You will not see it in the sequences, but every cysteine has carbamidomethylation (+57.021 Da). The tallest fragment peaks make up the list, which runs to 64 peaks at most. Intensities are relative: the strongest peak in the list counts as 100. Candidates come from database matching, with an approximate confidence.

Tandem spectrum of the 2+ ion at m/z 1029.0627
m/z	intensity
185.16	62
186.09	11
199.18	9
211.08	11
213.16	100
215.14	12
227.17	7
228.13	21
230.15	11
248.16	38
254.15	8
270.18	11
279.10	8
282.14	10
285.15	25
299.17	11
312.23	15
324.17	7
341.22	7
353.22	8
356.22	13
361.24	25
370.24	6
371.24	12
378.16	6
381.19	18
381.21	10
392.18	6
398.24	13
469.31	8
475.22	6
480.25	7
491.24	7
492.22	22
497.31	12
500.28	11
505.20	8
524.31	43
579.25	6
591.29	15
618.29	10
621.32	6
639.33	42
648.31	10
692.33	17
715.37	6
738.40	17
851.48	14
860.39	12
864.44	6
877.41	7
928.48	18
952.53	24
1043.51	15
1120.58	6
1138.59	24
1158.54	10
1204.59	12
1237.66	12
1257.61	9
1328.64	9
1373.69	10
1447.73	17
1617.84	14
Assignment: VLVQGIGH(ox)VGETLVDYLTK
ID confidence: 75%
Lower-ranked matches: none of these (confidence 25%)
Peak identities: 248.16 [y2], 361.24 [y3], 524.31 [y4], 639.33 [y5], 738.40 [y6], 851.48 [y7], 952.53 [y8], 1138.59 [y10], 1237.66 [y11], 1447.73 [y13], 1617.84 [y15], 213.16 [b2], 312.23 [b3], 497.31 [b5], 230.15 [y2-H2O], 621.32 [y5-H2O], 1120.58 [y10-H2O], 1373.69 [y12-NH3], 715.37 [y13-H2O^2+], 864.44 [y16-H2O^2+], 185.16 [a2], 469.31 [a5], 186.09 [int QG], 211.08 [int GH(ox)], 215.14 [int TL], 228.13 [int VQ], 279.10 [int DY], 285.15 [int VQG], 299.17 [int QGI], 324.17 [int IGH(ox)], 341.22 [int LVQ], 378.16 [int VDY], 381.19 [int GIGH(ox)], 392.18 [int DYL], 398.24 [int LVQG]

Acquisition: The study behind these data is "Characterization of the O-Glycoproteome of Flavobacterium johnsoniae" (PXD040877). Taxonomy: Flavobacterium johnsoniae UW101. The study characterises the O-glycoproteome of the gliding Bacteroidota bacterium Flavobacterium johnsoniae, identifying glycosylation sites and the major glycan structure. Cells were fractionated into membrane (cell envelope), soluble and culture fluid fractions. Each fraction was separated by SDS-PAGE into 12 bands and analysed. Digested with trypsin. Analysis was carried out on Orbitrap Fusion Lumos.